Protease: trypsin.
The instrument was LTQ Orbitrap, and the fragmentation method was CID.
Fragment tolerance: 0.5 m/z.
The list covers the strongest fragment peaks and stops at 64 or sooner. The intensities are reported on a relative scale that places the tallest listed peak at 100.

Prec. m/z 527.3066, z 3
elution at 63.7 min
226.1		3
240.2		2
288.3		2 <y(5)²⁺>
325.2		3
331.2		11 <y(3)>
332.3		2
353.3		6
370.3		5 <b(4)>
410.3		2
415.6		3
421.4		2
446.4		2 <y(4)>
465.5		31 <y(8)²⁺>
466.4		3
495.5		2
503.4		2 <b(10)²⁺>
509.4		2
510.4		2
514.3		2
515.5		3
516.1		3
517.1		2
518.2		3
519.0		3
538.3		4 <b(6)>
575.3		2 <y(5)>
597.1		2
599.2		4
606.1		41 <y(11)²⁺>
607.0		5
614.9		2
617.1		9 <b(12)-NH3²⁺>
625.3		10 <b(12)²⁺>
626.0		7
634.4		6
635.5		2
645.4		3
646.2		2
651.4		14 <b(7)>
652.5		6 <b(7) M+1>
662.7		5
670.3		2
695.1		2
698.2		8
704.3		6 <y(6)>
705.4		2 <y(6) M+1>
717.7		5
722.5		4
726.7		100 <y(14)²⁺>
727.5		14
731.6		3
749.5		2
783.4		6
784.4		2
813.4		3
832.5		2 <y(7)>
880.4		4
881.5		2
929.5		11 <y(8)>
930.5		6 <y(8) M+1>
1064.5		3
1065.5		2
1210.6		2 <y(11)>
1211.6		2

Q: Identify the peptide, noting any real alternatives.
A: KGAIPALPKEEDALK [very high]

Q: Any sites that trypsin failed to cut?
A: 2 found, after K1 and K9.